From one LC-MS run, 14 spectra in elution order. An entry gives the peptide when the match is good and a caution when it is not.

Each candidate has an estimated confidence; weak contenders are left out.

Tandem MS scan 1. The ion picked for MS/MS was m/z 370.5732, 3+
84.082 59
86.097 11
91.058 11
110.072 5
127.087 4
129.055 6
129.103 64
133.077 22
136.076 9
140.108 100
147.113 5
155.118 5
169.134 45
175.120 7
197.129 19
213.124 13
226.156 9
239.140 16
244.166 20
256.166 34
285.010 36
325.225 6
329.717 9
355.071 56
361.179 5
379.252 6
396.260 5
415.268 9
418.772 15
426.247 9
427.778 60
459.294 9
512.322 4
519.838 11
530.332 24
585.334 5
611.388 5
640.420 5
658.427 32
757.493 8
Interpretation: AK(prop)PVKASKPK (0.90)
Backbone bonds with an ion: 8 of 9; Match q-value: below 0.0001
Identified fragments: 84.08 is imm K-NH3; 129.10 is y1-H2O; 147.11 is y1; 226.16 is y2-H2O; 239.14 is b2-NH3; 244.17 is y2; 256.17 is b2; 325.23 is a3; 329.72 is y6 2+; 379.25 is y7 2+; 396.26 is int PVKA; 415.27 is int KASK; 418.77 is y8-H2O 2+; 427.78 is y8 2+; 459.29 is y4; 512.32 is y5-H2O; 519.84 is y9 2+; 530.33 is y5; 611.39 is int PVKASK; 640.42 is y6-H2O; 658.43 is y6; 757.49 is y7

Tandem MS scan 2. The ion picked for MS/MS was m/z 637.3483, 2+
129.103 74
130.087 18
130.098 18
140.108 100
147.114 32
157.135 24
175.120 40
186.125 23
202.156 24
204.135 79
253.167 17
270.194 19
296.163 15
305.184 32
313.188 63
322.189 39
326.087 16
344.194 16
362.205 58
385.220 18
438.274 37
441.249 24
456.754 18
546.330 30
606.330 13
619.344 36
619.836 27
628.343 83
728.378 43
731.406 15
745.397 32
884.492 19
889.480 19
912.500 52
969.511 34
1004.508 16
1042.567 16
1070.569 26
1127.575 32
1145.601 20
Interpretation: IRDSAGQK(prop)GTGK (0.90)
Backbone bonds with an ion: 8 of 11; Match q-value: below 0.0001
Identified fragments: 129.10 is y1-H2O; 130.09 is y1-NH3; 147.11 is y1; 186.13 is y2-H2O; 204.14 is y2; 253.17 is b2-NH3; 270.19 is b2; 305.18 is y3; 313.19 is int QK(prop); 344.19 is y4-H2O; 362.21 is y4; 385.22 is b3; 441.25 is int AGQK(prop); 456.75 is b8 2+; 546.33 is y5; 628.34 is parent-H2O 2+; 728.38 is b7; 731.41 is y7; 889.48 is y9; 912.50 is b8; 969.51 is b9; 1004.51 is y10; 1042.57 is a10; 1070.57 is b10; 1127.58 is b11

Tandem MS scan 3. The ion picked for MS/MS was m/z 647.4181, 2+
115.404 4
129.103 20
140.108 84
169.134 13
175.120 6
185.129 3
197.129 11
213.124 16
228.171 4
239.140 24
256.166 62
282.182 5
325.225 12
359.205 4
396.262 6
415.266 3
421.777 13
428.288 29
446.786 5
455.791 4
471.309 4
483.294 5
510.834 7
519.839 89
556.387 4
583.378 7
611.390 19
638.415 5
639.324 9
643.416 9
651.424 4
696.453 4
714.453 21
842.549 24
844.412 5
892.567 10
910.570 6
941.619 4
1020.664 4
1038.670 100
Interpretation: AK(prop)PVKASKPK(prop)K (0.85)
Backbone bonds with an ion: 7 of 10; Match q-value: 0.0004
Identified fragments: 129.10 is y1-H2O; 169.13 is int PV-CO; 197.13 is int PV; 228.17 is a2; 239.14 is b2-NH3; 256.17 is b2; 282.18 is b5-NH3 2+; 325.23 is a3; 396.26 is int PVKA; 415.27 is int KASK; 421.78 is y7 2+; 428.29 is y3; 471.31 is y8 2+; 483.29 is int PVKAS; 510.83 is y9-H2O 2+; 519.84 is y9 2+; 556.39 is y4; 611.39 is int PVKASK; 638.42 is parent-H2O 2+; 643.42 is y5; 651.42 is b6; 714.45 is y6; 842.55 is y7; 941.62 is y8; 1020.66 is y9-H2O; 1038.67 is y9

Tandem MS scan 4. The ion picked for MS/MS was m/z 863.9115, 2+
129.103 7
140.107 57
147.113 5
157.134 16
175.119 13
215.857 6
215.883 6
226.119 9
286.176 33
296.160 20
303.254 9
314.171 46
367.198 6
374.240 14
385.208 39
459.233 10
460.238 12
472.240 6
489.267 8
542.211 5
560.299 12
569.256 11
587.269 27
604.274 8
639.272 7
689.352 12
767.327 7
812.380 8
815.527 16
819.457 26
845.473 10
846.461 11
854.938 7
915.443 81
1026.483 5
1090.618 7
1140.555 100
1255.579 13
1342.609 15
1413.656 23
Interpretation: K(prop)EASDPQPEEADGGLK (0.90)
Backbone bonds with an ion: 10 of 15; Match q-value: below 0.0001
Identified fragments: 129.10 is y1-H2O; 147.11 is y1; 157.13 is a1; 226.12 is int PQ; 286.18 is a2; 296.16 is b2-H2O; 314.17 is b2; 367.20 is b3-H2O; 374.24 is y4; 385.21 is b3; 472.24 is b4; 489.27 is y5; 542.21 is int PEEAD; 560.30 is y6; 569.26 is b5-H2O; 587.27 is b5; 689.35 is y7; 812.38 is b7; 915.44 is y9; 1026.48 is y10-NH3; 1140.56 is y11; 1255.58 is y12; 1342.61 is y13; 1413.66 is y14

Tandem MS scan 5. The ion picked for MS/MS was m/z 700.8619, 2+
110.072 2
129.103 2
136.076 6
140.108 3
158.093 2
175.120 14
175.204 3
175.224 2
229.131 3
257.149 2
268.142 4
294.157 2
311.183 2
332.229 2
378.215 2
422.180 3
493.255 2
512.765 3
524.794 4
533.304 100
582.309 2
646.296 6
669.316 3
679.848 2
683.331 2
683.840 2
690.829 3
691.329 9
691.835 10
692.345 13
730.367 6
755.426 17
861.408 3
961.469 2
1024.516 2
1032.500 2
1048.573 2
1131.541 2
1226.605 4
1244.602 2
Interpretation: YGDGPRPPK(prop)MAR (0.40)
Identified fragments: 136.08 is imm Y; 158.09 is y1-NH3; 175.12 is y1; 229.13 is y2-NH3; 311.18 is int GPR; 378.22 is y6 2+; 512.77 is b9 2+; 524.79 is y9-NH3 2+; 533.30 is y9 2+; 582.31 is y10-NH3 2+; 646.30 is b6; 692.35 is parent-NH3 2+; 755.43 is y6; 1024.52 is b9; 1048.57 is y9-NH3; 1226.61 is b11

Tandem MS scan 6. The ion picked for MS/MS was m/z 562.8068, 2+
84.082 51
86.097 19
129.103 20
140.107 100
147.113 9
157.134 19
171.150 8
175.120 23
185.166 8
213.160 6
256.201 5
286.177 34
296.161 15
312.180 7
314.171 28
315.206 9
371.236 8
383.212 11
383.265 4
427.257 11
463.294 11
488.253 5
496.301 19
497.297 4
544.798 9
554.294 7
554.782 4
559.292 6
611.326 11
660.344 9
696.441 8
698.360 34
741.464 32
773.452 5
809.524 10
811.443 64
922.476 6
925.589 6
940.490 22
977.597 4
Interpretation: K(prop)ELSDIAHR (0.65); or (prop)-KELSDIAHR (0.25)
Same sequence; the site is what is uncertain.
Identified fragments for the first candidate: 86.10 is imm L/I; 157.13 is a1; 175.12 is y1; 286.18 is a2; 296.16 is b2-H2O; 312.18 is y2; 314.17 is b2; 383.21 is y3; 427.26 is b3; 496.30 is y4; 554.29 is parent-NH3 2+; 611.33 is y5; 698.36 is y6; 811.44 is y7; 922.48 is y8-H2O; 940.49 is y8

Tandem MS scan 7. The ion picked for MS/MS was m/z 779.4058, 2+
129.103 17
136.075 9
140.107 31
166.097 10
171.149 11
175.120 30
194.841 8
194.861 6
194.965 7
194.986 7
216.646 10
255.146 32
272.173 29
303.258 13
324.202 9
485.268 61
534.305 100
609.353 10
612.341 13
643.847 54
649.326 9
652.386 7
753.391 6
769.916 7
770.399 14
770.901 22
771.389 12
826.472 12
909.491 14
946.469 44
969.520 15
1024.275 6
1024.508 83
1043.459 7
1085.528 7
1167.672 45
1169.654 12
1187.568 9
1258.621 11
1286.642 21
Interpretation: AAEK(prop)RPAEDYVPR (0.90)
Backbone bonds with an ion: 7 of 12; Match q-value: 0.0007
Identified fragments: 136.08 is imm Y; 175.12 is y1; 255.15 is y2-NH3; 272.17 is y2; 534.31 is y4; 612.34 is b5; 643.85 is y10 2+; 649.33 is y5; 770.40 is parent-H2O 2+; 770.90 is parent-NH3 2+; 909.49 is b8; 946.47 is y8; 1024.51 is b9; 1085.53 is y9-NH3; 1187.57 is b10; 1286.64 is b11

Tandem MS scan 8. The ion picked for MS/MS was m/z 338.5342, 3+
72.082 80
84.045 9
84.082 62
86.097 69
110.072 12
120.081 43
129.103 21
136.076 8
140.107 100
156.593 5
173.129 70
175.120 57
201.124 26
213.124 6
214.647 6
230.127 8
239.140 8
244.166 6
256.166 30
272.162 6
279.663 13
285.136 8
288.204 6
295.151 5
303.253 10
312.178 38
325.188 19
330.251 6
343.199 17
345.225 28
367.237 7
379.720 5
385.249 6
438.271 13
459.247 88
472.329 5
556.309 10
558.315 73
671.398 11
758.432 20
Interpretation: AK(prop)SIVFHR (0.85)
Backbone bonds with an ion: 6 of 7; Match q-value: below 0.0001
Identified fragments: 72.08 is imm V; 86.10 is imm L/I; 110.07 is imm H; 120.08 is imm F; 156.59 is y2 2+; 173.13 is int SI-CO; 175.12 is y1; 201.12 is int SI; 230.13 is y3 2+; 239.14 is b2-NH3; 244.17 is int K(prop)S-CO; 256.17 is b2; 272.16 is int K(prop)S; 279.66 is y4 2+; 285.14 is int FH; 295.15 is y2-NH3; 312.18 is y2; 325.19 is b3-H2O; 343.20 is b3; 379.72 is y6 2+; 438.27 is b4-H2O; 459.25 is y3; 558.32 is y4; 671.40 is y5; 758.43 is y6

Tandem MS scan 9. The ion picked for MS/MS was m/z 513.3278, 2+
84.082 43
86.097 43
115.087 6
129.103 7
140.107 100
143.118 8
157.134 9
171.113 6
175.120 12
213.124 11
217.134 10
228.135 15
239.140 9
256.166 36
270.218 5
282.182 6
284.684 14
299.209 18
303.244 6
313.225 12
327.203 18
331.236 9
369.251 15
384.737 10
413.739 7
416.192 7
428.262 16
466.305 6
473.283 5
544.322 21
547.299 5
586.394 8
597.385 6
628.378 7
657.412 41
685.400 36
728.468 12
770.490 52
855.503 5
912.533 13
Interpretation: AK(prop)LLAK(prop)NR (0.90)
Backbone bonds with an ion: 5 of 7; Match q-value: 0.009
Identified fragments: 86.10 is imm L/I; 175.12 is y1; 239.14 is b2-NH3; 256.17 is b2; 369.25 is b3; 473.28 is y3; 544.32 is y4; 657.41 is y5; 770.49 is y6

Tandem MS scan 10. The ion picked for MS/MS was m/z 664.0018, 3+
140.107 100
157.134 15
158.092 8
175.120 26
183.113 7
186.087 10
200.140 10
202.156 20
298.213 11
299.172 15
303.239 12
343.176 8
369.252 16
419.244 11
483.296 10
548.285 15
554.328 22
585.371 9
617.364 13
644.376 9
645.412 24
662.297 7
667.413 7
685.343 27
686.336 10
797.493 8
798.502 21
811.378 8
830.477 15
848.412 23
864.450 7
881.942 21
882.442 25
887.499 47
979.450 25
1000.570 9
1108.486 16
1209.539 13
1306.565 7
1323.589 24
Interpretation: K(prop)K(prop)NAINTEMYHEIMR (0.85); or (prop)-KK(prop)NAINTEMYHEIMR (0.05)
Same sequence; the site is what is uncertain.
Backbone bonds with an ion: 12 of 14; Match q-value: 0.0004
Identified fragments for the first candidate: 157.13 is a1; 158.09 is y1-NH3; 175.12 is y1; 186.09 is int NA; 299.17 is int K(prop)N; 343.18 is y5 2+; 369.25 is b2; 419.24 is y3; 483.30 is b3; 548.29 is y4; 554.33 is b4; 662.30 is y10 2+; 667.41 is b5; 685.34 is y5; 811.38 is y13 2+; 848.41 is y6; 979.45 is y7; 1108.49 is y8; 1209.54 is y9; 1306.57 is y10-NH3; 1323.59 is y10

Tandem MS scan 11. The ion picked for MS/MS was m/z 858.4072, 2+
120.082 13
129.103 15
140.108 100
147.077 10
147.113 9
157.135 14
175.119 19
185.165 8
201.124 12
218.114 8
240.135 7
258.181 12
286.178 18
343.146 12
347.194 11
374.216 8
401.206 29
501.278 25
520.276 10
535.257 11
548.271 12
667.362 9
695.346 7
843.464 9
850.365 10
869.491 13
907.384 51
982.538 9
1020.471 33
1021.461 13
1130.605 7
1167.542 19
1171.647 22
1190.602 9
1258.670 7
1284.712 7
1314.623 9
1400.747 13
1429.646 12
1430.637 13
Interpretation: K(prop)TDFFIGGEEGMAEK via the M+1 peak (0.75)
Identified fragments: 120.08 is imm F; 129.10 is y1-H2O; 147.11 is y1; 157.14 is a1; 258.18 is a2; 286.18 is b2; 347.19 is y3; 401.21 is b3; 520.28 is a4; 535.26 is y5; 548.27 is b4; 695.35 is b5; 850.37 is y8; 907.38 is y9; 1020.47 is y10; 1167.54 is y11; 1314.62 is y12; 1429.65 is y13; 1430.64 is y13 M+1

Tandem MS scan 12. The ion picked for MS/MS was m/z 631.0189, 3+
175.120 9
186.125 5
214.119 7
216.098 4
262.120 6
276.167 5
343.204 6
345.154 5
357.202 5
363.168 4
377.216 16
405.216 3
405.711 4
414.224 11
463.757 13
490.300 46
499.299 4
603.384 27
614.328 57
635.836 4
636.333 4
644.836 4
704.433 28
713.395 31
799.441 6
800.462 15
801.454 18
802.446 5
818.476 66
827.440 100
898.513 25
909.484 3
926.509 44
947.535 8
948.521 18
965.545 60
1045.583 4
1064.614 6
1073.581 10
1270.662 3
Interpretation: RK(prop)GTDVNVFNTILTTR (0.90)
Backbone bonds with an ion: 12 of 15; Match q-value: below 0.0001
Identified fragments: 175.12 is y1; 186.13 is int VN-CO; 214.12 is int VN; 216.10 is int NT; 262.12 is int FN; 276.17 is y2; 345.15 is int FNT-H2O; 357.20 is b6 2+; 363.17 is int FNT; 377.22 is y3; 405.22 is b7-H2O 2+; 405.71 is b7-NH3 2+; 414.22 is b7 2+; 463.76 is b8 2+; 490.30 is y4; 499.30 is b4; 603.38 is y5; 614.33 is b5; 635.84 is b11-H2O 2+; 636.33 is b11-H2O 2+ M+1; 644.84 is b11 2+; 704.43 is y6; 713.40 is b6; 799.44 is b14-H2O 2+; 800.46 is y7-H2O; 801.45 is y7-NH3; 818.48 is y7; 827.44 is b7; 898.51 is a8; 909.48 is b8-NH3; 926.51 is b8; 947.54 is y8-H2O; 948.52 is y8-NH3; 965.55 is y8; 1045.58 is a9; 1064.61 is y9; 1073.58 is b9; 1270.66 is b11-H2O

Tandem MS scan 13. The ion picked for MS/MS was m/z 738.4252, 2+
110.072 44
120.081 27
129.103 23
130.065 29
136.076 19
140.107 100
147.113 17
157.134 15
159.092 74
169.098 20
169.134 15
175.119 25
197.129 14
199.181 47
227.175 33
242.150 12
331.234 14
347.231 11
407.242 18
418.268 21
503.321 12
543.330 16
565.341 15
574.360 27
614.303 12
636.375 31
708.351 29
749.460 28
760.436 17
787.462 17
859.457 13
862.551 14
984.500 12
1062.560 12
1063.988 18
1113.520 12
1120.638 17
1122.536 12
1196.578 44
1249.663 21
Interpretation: LLEEEIIAFSK(prop)K (0.90)
Backbone bonds with an ion: 9 of 11; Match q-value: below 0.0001
Identified fragments: 120.08 is imm F; 129.10 is y1-H2O; 147.11 is y1; 199.18 is a2; 227.18 is b2; 331.23 is y2; 418.27 is y3; 565.34 is y4; 614.30 is b5; 636.38 is y5; 749.46 is y6; 862.55 is y7; 1120.64 is y9; 1249.66 is y10

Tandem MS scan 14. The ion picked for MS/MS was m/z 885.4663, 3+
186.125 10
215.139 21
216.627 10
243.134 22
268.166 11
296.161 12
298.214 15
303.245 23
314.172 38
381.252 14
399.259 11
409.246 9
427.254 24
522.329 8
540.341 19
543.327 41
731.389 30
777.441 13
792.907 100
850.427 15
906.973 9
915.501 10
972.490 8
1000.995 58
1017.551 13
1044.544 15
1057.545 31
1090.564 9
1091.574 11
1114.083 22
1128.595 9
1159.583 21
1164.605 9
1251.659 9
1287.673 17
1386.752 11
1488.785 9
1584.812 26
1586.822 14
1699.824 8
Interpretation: ELAILLGMLDPAEKDEK(prop)GMPVTAR via the M+1 peak (0.90)
Backbone bonds with an ion: 15 of 23; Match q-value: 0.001
Identified fragments: 215.14 is a2; 243.13 is b2; 296.16 is b3-H2O; 298.21 is int LAI; 314.17 is b3; 399.26 is a4; 409.25 is b4-H2O; 427.25 is b4; 522.33 is b5-H2O; 540.34 is b5; 543.33 is y5; 731.39 is y7; 792.91 is y14 2+; 850.43 is y15 2+; 906.97 is y16 2+; 915.50 is y8; 972.49 is y17 2+; 1001.00 is y18 2+; 1044.54 is y9; 1057.55 is y19 2+; 1114.08 is y20 2+; 1159.58 is y10; 1287.67 is y11; 1584.81 is y14; 1699.82 is y15

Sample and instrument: Species of origin: Homo sapiens. Total extracts run on SDS-PAGE; histone and SNAP-H3.3 bands excised, propionylated, trypsin digested, C8 StageTip cleaned; C18 nanoLC 50-min gradient, Q Exactive HF DDA top10. The sample: strain: U2OS; material: cells (histone gel bands from total extract). The proteins were cleaved with trypsin. Recorded with HCD fragmentation (instrument: Q Exactive HF).